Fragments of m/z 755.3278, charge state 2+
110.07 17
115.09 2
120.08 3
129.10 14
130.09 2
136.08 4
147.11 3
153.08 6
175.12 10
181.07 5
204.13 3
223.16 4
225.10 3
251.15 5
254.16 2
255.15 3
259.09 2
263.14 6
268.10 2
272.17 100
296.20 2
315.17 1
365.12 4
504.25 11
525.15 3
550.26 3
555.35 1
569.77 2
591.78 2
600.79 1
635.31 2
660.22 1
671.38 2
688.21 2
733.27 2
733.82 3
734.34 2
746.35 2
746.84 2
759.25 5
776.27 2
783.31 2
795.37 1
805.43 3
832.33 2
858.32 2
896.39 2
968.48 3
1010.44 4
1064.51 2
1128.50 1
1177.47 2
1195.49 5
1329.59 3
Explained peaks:
- 175.12: y1 +R
- 272.17: y2 +P
- 635.31: y5 +FTD
- 805.43: y7 +AV
- 968.48: y8 +Y
- 1329.59: y11 +SNC[+57.0215]
- 181.07: b1 +[+43.0058]-H
- 268.10: b2 +S
- 776.27: b6
- 254.16: y2-H2O
- 255.15: y2-NH3
- 365.12: b3-NH3
- 525.15: b4-NH3
- 688.21: b5-NH3
- 759.25: b6-NH3
- 858.32: b7-NH3
- 153.08: a1
- 110.07: imm H
- 120.08: imm F
- 136.08: imm Y
First choice: [+43.0058]-HSNC[+57.0215]YAVFTDPR, 0.90
Chemical formula: C64H92N20O21S
Calculated monoisotopic mass: 1508.6467 Da
Mass error: -3.7 ppm
Intensity explained: 64%
Cleavages seen: 8 of 11
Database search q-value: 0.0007
Source protein: phosphoenolpyruvate carboxykinase (GTP) (NEMVEDRAFT_v1g166171, A7S417)
Taxon: Nematostella vectensis

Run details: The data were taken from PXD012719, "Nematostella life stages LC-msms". The sample was obtained from Nematostella vectensis. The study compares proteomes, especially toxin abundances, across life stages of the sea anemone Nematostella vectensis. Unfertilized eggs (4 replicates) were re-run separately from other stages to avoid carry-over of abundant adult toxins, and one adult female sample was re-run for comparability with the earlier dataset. The digesting enzyme was trypsin. Acquisition details: instrument Q Exactive, fragmentation HCD.